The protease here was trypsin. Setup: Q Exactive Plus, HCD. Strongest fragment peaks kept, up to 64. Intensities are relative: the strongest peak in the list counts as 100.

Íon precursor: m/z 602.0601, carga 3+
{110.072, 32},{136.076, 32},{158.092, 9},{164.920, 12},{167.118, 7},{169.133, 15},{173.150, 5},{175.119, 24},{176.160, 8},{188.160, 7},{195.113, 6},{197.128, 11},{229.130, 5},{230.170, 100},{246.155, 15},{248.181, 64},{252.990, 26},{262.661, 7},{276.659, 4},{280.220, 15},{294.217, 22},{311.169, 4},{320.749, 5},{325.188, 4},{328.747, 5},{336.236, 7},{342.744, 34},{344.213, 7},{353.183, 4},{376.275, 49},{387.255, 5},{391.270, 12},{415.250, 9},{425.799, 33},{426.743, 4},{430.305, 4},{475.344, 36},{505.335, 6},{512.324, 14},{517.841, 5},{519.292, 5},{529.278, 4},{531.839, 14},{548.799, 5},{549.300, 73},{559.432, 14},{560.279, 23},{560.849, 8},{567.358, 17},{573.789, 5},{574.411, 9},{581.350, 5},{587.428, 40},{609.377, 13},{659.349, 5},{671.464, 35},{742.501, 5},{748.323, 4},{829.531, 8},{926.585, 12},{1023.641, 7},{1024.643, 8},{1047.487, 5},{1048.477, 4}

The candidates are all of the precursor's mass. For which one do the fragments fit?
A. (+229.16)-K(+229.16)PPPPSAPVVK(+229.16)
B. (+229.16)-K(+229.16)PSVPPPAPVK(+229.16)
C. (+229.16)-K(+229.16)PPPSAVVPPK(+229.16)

Candidate A. Series b and y, matched ions: 18 for A, 7 for B and 10 for C.

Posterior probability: 0.99
Ion assignments:
tag ion	230.170
internal PPSAPV	549.300
y1	376.275
b1	587.428
y2	475.344
y4	671.464
b2²⁺	342.744
b1²⁺	294.217
b7²⁺	567.358
a1	559.432
b6²⁺	531.839
y8²⁺	512.324
y10²⁺	609.377
y7	926.585
b3²⁺	391.270
y3	574.411
y6	829.531
y8 isotope	1024.643
y9²⁺	560.849
y4²⁺	336.236
y8	1023.641
y5	742.501
internal PPSA	353.183